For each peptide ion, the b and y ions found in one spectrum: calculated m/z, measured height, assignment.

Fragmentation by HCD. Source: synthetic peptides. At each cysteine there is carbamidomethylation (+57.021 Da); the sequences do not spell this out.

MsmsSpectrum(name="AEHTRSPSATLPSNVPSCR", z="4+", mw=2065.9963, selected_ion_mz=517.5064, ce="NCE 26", ions={175.119: (2, "y1"), 201.087: (1, "b2"), 260.121: (24, "y4²⁺"), 309.655: (1, "y5²⁺"), 338.146: (1, "b3"), 416.883: (1, "b12³⁺"), 422.182: (7, "y3"), 445.893: (1, "b13³⁺"), 469.228: (1, "b9²⁺"), 483.908: (1, "b14³⁺"), 516.930: (11, "b15³⁺"), 519.234: (100, "y4"), 519.752: (12, "b10²⁺"), 576.294: (29, "b11²⁺"), 577.293: (3, "y16³⁺"), 595.295: (1, "b5"), 601.303: (1, "y11²⁺"), 618.303: (3, "y5"), 624.820: (3, "b12²⁺"), 668.336: (10, "b13²⁺"), 682.327: (1, "b6"), 725.358: (33, "b14²⁺"), 732.346: (1, "y6"), 774.892: (4, "b15²⁺"), 937.449: (1, "b9"), 1038.496: (3, "b10"), 1151.580: (19, "b11")})

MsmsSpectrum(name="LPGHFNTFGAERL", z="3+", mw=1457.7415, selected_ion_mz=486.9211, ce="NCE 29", ions={132.102: (2, "y1"), 203.116: (1, "b4²⁺"), 211.144: (2, "b2"), 244.645: (2, "y4²⁺"), 268.166: (1, "b3"), 273.156: (2, "y5²⁺"), 276.650: (1, "b5²⁺"), 288.203: (5, "y2"), 333.672: (4, "b6²⁺"), 346.690: (5, "y6²⁺"), 384.195: (4, "b7²⁺"), 405.224: (2, "b4"), 417.246: (10, "y3"), 457.730: (1, "b8²⁺"), 488.283: (12, "y4"), 545.304: (100, "y5"), 552.293: (2, "b5"), 596.299: (10, "y10²⁺"), 624.810: (6, "y11²⁺"), 664.331: (8, "b12²⁺"), 666.336: (4, "b6"), 673.336: (34, "y12²⁺"), 692.373: (17, "y6"), 767.383: (8, "b7"), 793.420: (5, "y7"), 907.463: (5, "y8"), 914.452: (1, "b8"), 971.473: (1, "b9"), 1054.532: (6, "y9"), 1191.591: (1, "y10"), 1248.612: (1, "y11")})

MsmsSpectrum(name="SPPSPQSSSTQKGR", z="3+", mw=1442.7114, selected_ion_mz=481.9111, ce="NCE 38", ions={175.119: (13, "y1"), 185.092: (44, "b2"), 232.140: (9, "y2"), 282.145: (7, "b3"), 360.235: (10, "y3"), 488.294: (13, "y4"), 489.752: (10, "y9²⁺"), 538.278: (100, "y10²⁺"), 581.794: (17, "y11²⁺"), 589.342: (13, "y5"), 630.321: (17, "y12²⁺"), 676.374: (18, "y6"), 763.406: (25, "y7"), 850.438: (63, "y8"), 978.496: (16, "y9"), 1075.549: (23, "y10")})

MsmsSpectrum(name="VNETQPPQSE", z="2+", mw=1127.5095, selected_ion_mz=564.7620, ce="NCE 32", ions={148.060: (8, "y1"), 214.119: (13, "b2"), 235.092: (10, "y2"), 343.161: (9, "b3"), 460.204: (14, "y4"), 557.257: (100, "y5"), 572.267: (7, "b5")})

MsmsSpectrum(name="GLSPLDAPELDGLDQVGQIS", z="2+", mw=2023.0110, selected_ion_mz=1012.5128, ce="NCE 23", ions={106.050: (1, "y1"), 171.113: (3, "b2"), 219.134: (30, "y2"), 258.145: (11, "b3"), 347.193: (7, "y3"), 355.198: (3, "b4"), 404.214: (19, "y4"), 468.282: (15, "b5"), 503.282: (12, "y5"), 583.309: (29, "b6"), 631.341: (7, "y6"), 654.346: (100, "b7"), 746.368: (8, "y7"), 880.441: (16, "b9"), 916.473: (12, "y9"), 993.525: (27, "b10"), 1031.500: (11, "y10"), 1108.552: (20, "b11"), 1144.584: (10, "y11"), 1278.658: (14, "b13"), 1370.680: (70, "y13"), 1393.685: (9, "b14"), 1441.717: (23, "y14"), 1521.743: (19, "b15"), 1556.744: (5, "y15"), 1620.812: (32, "b16"), 1677.833: (7, "b17"), 1766.881: (3, "y17"), 1805.892: (13, "b18")})

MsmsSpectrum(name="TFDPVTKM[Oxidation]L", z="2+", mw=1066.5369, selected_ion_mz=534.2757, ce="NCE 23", ions={132.102: (3, "y1"), 249.123: (51, "b2"), 279.137: (6, "y2"), 352.704: (16, "y6²⁺"), 364.150: (66, "b3"), 407.232: (6, "y3"), 410.218: (23, "y7²⁺"), 461.203: (3, "b4"), 468.728: (9, "b8²⁺"), 483.752: (4, "y8²⁺"), 508.280: (12, "y4"), 560.271: (3, "b5"), 607.348: (5, "y5"), 661.319: (4, "b6"), 704.401: (100, "y6"), 789.414: (7, "b7"), 819.428: (91, "y7"), 936.450: (4, "b8"), 966.496: (2, "y8")})

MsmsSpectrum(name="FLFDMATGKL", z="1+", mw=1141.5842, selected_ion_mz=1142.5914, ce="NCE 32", ions={260.197: (30, "y2"), 261.160: (100, "b2"), 317.218: (34, "y3"), 408.228: (15, "b3"), 418.266: (78, "y4"), 489.303: (65, "y5"), 523.255: (95, "b4"), 620.344: (55, "y6"), 654.296: (28, "b5"), 725.333: (28, "b6"), 735.371: (34, "y7"), 826.380: (13, "b7"), 882.439: (34, "y8"), 883.402: (9, "b8"), 995.523: (6, "y9"), 1011.497: (15, "b9")})

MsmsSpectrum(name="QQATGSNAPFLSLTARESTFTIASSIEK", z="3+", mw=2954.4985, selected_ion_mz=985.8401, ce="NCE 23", ions={147.113: (11, "y1"), 257.124: (18, "b2"), 328.162: (12, "b3"), 563.304: (7, "y5"), 634.341: (10, "y6"), 770.404: (8, "y14²⁺"), 820.928: (12, "y15²⁺"), 877.470: (22, "y16²⁺"), 920.986: (28, "y17²⁺"), 1099.589: (100, "y20²⁺"), 1135.107: (28, "y21²⁺"), 1183.620: (6, "y11"), 1192.129: (34, "y22²⁺"), 1235.645: (20, "y23²⁺"), 1264.156: (72, "y24²⁺"), 1284.141: (10, "b25²⁺"), 1314.679: (40, "y25²⁺"), 1315.664: (26, "b13"), 1350.198: (61, "y26²⁺")})

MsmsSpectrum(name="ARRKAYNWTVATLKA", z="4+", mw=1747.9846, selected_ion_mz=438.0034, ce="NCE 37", ions={218.150: (95, "y2"), 256.674: (5, "b4²⁺"), 331.234: (28, "y3"), 373.725: (10, "b6²⁺"), 384.247: (5, "b3"), 430.746: (100, "b7²⁺"), 432.282: (33, "y4"), 445.261: (11, "y8²⁺"), 502.282: (5, "y9²⁺"), 503.319: (55, "y5"), 523.786: (30, "b8²⁺"), 574.310: (34, "b9²⁺"), 602.387: (16, "y6"), 623.844: (11, "b10²⁺"), 860.485: (5, "b7")})

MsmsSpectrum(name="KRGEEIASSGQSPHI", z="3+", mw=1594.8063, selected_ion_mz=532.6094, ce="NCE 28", ions={132.102: (9, "y1"), 269.161: (22, "y2"), 285.203: (2, "b2"), 291.156: (3, "y5²⁺"), 300.659: (13, "b5²⁺"), 319.666: (1, "y6²⁺"), 357.201: (55, "b6²⁺"), 363.182: (16, "y7²⁺"), 366.214: (39, "y3"), 392.719: (68, "b7²⁺"), 406.698: (23, "y8²⁺"), 436.235: (39, "b8²⁺"), 442.217: (8, "y9²⁺"), 453.246: (29, "y4"), 479.751: (16, "b9²⁺"), 498.759: (1, "y10²⁺"), 508.262: (5, "b10²⁺"), 563.280: (5, "y11²⁺"), 572.291: (12, "b11²⁺"), 581.304: (15, "y5"), 600.310: (32, "b5"), 615.807: (7, "b12²⁺"), 638.326: (73, "y6"), 664.334: (2, "b13²⁺"), 713.394: (35, "b6"), 725.358: (74, "y7"), 732.863: (7, "b14²⁺"), 734.363: (2, "y14²⁺"), 784.431: (37, "b7"), 812.390: (100, "y8"), 871.463: (8, "b8"), 883.427: (34, "y9")})

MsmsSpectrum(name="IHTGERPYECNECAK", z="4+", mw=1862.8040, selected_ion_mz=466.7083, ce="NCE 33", ions={147.113: (36, "y1"), 218.150: (36, "y2"), 251.150: (100, "b2"), 347.685: (12, "b6²⁺"), 352.198: (13, "b3"), 378.181: (48, "y3"), 391.152: (2, "y6²⁺"), 396.212: (13, "b7²⁺"), 409.219: (2, "b4"), 477.743: (47, "b8²⁺"), 496.217: (3, "b12³⁺"), 507.223: (26, "y4"), 538.262: (2, "b5"), 542.265: (40, "b9²⁺"), 573.240: (2, "b14³⁺"), 621.266: (16, "y5"), 622.280: (15, "b10²⁺"), 679.301: (4, "b11²⁺"), 694.363: (2, "b6"), 781.297: (4, "y6")})

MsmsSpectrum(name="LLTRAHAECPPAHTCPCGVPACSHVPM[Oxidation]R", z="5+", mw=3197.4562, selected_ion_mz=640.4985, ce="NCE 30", ions={175.119: (19, "y1"), 346.714: (40, "b6²⁺"), 382.232: (41, "b7²⁺"), 419.207: (84, "y3"), 446.754: (57, "b8²⁺"), 451.702: (19, "y7²⁺"), 485.582: (20, "b13³⁺"), 495.225: (36, "y13³⁺"), 518.276: (23, "y4"), 526.769: (65, "b9²⁺"), 535.747: (100, "y9²⁺"), 572.608: (34, "b15³⁺"), 613.792: (14, "y11²⁺"), 655.334: (18, "y5"), 677.310: (28, "b18³⁺"), 692.420: (30, "b6"), 710.333: (51, "b19³⁺"), 716.318: (85, "y19³⁺"), 727.870: (38, "b13²⁺"), 742.334: (84, "y13²⁺"), 766.363: (18, "b21³⁺"), 769.662: (25, "y20³⁺"), 1015.461: (31, "b18²⁺"), 1070.487: (45, "y9")})